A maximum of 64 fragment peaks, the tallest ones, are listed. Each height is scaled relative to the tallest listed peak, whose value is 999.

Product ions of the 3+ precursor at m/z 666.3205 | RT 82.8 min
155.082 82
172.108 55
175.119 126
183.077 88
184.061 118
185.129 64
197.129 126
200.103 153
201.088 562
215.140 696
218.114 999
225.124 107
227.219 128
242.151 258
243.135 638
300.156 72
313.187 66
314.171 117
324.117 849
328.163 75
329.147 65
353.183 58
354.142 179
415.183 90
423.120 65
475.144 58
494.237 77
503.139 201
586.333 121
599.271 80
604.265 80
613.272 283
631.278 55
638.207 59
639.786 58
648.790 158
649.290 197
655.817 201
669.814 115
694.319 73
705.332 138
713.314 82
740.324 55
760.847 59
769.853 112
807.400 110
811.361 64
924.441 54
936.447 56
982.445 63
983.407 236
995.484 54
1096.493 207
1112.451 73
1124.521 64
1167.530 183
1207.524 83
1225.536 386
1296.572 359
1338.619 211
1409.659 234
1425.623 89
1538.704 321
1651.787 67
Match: LEGDSTELHDQIAELQAQ (prob. 0.99)
Molecular formula: C83H133N23O34
Monoisotopic mass: 1995.9385 Da
Error: +0.6 ppm
Explained intensity: 56%
Backbone bonds with an ion: 10 of 17
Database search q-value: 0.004
Cleavage: one end was not made by the enzyme
Stretches of unproven order: L1-E2, S5-H9, D10-Q11, A17-Q18
Peak assignments: int IA = 185.129, y2-18 = 200.103, y2-17 = 201.088, a2 = 215.140, y2 = 218.114, b2-18 = 225.124, int QI = 242.151, b2 = 243.135, b3 = 300.156, int QIA = 313.187, int IAE = 314.171, y3-18 = 328.163, y3-17 = 329.147, b4 = 415.183, int LHDQ = 494.237, b11-18^2 = 604.265, b11^2 = 613.272, b12^2 = 669.814, b13^2 = 705.332, b14-18^2 = 760.847, b14^2 = 769.853, b9 = 982.445, b11-18 = 1207.524, b11 = 1225.536, b12 = 1338.619, b13 = 1409.659, b14 = 1538.704, b15 = 1651.787

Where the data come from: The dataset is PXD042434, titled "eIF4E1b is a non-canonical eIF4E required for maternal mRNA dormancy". This sample is of Danio rerio origin. Proteins were digested with trypsin. Tandem mass spectra were obtained by HCD.